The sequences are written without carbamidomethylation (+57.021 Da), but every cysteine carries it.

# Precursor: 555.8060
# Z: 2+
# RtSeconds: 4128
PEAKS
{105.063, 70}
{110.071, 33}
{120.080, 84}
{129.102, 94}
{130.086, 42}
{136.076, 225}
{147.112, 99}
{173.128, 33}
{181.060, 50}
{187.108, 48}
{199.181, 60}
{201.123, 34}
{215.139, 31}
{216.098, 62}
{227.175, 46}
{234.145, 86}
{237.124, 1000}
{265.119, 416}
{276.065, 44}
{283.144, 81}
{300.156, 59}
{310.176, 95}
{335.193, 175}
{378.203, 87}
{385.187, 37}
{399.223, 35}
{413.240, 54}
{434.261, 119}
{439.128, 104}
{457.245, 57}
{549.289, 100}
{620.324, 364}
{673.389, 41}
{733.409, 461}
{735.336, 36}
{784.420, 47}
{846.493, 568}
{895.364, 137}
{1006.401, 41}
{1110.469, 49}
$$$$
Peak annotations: 147.112 y1, 234.145 y2, 335.193 y3, 434.261 y4, 549.289 y5, 620.324 y6, 733.409 y7, 846.493 y8, 265.119 b2, 378.203 b3, 129.102 y1-18, 130.086 y1-17, 237.124 a2, 173.128 internal VT-28, 199.181 internal LL-28, 201.123 internal VT, 227.175 internal LL, 300.156 internal LAD, 399.223 internal LADV, 413.240 internal LLAD, 136.076 imm Y
Best match: TYLLADVTSK (0.99)
Mods: none
Formula: C50H83N11O17
Calculated monoisotopic mass: 1109.5968 Da
Bonds covered: 8 of 9
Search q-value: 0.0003
From protein: Persulfide dioxygenase ETHE1, mitochondrial (g.29162, A0A1B6FJV1)
Residues: 77-86
Precursor neutral mass: 1109.597 Da
Cleavage: one end was not made by the enzyme

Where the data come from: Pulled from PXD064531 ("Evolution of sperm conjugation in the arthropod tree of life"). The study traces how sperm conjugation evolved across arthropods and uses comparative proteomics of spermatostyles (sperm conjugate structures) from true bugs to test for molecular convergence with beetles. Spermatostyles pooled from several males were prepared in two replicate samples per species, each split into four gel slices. Digestion enzyme: trypsin. The peptides were measured on Orbitrap Fusion Lumos.